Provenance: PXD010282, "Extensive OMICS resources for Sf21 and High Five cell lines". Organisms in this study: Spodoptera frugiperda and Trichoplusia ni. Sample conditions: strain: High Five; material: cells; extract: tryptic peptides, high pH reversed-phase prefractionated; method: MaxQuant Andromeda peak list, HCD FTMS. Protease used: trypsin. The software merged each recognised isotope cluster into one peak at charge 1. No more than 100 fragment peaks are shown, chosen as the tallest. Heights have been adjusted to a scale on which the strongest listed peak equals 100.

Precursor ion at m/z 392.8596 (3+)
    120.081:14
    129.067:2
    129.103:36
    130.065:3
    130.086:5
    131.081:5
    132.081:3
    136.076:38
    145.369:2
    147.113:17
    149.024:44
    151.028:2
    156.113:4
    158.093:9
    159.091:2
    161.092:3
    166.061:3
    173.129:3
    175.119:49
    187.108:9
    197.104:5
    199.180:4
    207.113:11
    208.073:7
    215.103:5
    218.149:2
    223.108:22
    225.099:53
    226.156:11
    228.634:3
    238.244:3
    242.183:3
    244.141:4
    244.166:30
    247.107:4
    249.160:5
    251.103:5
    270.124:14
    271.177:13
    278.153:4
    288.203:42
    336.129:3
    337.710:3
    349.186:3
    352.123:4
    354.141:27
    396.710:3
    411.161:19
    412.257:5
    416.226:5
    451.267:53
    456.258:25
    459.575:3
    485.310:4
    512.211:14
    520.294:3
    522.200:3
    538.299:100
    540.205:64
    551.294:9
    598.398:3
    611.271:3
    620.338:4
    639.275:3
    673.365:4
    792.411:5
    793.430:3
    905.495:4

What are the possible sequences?
SHEGEVSYIR
Estimated confidence: 0.99

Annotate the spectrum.
175.119 -> y(1) | 288.203 -> y(2) | 451.267 -> y(3) | 538.299 -> y(4) | 225.099 -> b(2) | 354.141 -> b(3) | 411.161 -> b(4) | 540.205 -> b(5) | 639.275 -> b(6) | 158.093 -> y(1)-NH3 | 271.177 -> y(2)-NH3 | 620.338 -> y(5)-NH3 | 336.129 -> b(3)-H2O | 522.200 -> b(5)-H2O | 197.104 -> a(2) | 512.211 -> a(5) | 187.108 -> int(VS) | 223.108 -> int(SY-CO) | 251.103 -> int(SY) | 136.076 -> Imm-Y

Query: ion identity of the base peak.
Assignment for m/z 538.299: y(4), i.e. the last 4 residues (SYIR), charge 1+.

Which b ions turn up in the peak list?
b2, b3, b4, b5 and b6.

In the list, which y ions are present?
y1, y2, y3 and y4.

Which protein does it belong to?
SFRICE_015952 (LOC118274461, A0A2H1VM88, Spodoptera frugiperda), residues 179 to 188; number of other genes with the same peptide: 2.